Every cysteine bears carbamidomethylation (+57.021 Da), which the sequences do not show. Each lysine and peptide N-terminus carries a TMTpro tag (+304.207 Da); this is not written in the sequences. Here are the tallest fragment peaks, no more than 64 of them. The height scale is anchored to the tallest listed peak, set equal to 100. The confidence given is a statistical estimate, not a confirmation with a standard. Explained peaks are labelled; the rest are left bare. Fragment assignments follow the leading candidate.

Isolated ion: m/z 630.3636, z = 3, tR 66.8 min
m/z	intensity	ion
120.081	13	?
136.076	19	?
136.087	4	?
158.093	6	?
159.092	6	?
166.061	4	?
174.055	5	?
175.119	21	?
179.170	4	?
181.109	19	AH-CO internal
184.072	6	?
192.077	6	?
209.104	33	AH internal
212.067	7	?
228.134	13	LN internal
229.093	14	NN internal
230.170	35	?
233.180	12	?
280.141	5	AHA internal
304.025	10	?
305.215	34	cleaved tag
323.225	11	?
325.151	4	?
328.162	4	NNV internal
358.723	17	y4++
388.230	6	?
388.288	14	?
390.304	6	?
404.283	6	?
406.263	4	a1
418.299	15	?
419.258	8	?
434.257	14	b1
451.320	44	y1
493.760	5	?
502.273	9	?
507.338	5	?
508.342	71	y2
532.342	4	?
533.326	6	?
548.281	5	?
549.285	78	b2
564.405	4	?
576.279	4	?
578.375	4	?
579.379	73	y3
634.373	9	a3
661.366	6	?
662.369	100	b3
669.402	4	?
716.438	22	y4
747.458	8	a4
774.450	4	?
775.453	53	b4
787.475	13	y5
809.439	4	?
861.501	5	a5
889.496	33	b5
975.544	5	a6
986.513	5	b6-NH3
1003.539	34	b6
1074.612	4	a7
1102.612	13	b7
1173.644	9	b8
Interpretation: EDLLNNVAHAGK
Certainty: 0.99
Competing matches: none close
Theoretical neutral mass: 1888.0664 Da
Precursor mass error: +1.4 ppm
Share of listed intensity explained: 72%
Bonds covered: 11 of 11
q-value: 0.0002
Protein match: 4-aminobutyrate aminotransferase, mitochondrial (Abat, P50554)
Taxon: Rattus norvegicus
Measured neutral mass: 1888.069 Da
Residues the ladder does not order: none

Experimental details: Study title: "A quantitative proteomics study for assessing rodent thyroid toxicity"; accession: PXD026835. Species sampled: Rattus norvegicus. Sample details: strain: Wistar (RjHan:WI), male; material: liver; fraction: 1. Protein cleavage by trypsin. Recorded with HCD fragmentation (instrument: Q Exactive HF).